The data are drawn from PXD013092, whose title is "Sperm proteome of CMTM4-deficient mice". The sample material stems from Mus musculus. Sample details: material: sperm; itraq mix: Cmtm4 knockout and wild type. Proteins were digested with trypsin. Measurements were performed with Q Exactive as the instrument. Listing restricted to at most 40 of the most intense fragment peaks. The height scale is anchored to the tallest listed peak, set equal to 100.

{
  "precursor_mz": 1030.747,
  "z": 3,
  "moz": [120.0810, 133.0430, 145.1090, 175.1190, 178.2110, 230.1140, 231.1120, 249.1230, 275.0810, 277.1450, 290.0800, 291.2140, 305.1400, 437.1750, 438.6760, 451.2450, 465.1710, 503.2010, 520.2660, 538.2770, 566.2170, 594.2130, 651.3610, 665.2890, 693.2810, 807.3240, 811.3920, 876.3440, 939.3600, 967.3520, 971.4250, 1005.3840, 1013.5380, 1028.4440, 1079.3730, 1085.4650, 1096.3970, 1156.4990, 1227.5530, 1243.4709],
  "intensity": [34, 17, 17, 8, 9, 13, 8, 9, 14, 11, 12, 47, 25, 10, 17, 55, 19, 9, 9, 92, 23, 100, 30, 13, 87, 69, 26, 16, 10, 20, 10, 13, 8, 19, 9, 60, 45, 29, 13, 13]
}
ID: [iTRAQ4plex]-C[Carbamidomethyl]C[Carbamidomethyl]EVNC[Carbamidomethyl]EFTQGSSC[Carbamidomethyl]AAGGC[Carbamidomethyl]C[Carbamidomethyl]LSC[Carbamidomethyl]K[iTRAQ4plex]
Probability correct: 99%
Close rivals: none close
Mods: an iTRAQ 4-plex tag on the N-terminus, carbamidomethylation on C1, carbamidomethylation on C2, carbamidomethylation on C6, carbamidomethylation on C14, carbamidomethylation on C19, carbamidomethylation on C20, carbamidomethylation on C23 and an iTRAQ 4-plex tag on K24
Molecular formula: C113[13C]6H192N36[15N]2O44S7
Calculated monoisotopic mass: 3089.2142 Da
Intensity explained: 91%
Cleavages seen: 17 of 23
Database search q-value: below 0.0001
Observed mass: 3089.219 Da
Residues the ladder does not order: T9-A15
Fragment annotation: imm. F (120.0810), imm. C(cam) (133.0430), cleaved tag (145.1090), int(TQ) (230.1140), int(FT-H2O) (231.1120), int(FT) (249.1230), int(NC[Carbamidomethyl]) (275.0810), a1 (277.1450), int(C[Carbamidomethyl]E) (290.0800), y1 (291.2140), b1 (305.1400), a2 (437.1750), y2 (451.2450), b2 (465.1710), y3-H2O (520.2660), y3 (538.2770), a3 (566.2170), b3 (594.2130), y4 (651.3610), a4 (665.2890), b4 (693.2810), b5 (807.3240), y5 (811.3920), a6 (939.3600), b6 (967.3520), y6 (971.4250), y7 (1028.4440), b7-NH3 (1079.3730), y8 (1085.4650), b7 (1096.3970), y9 (1156.4990), b8 (1243.4709)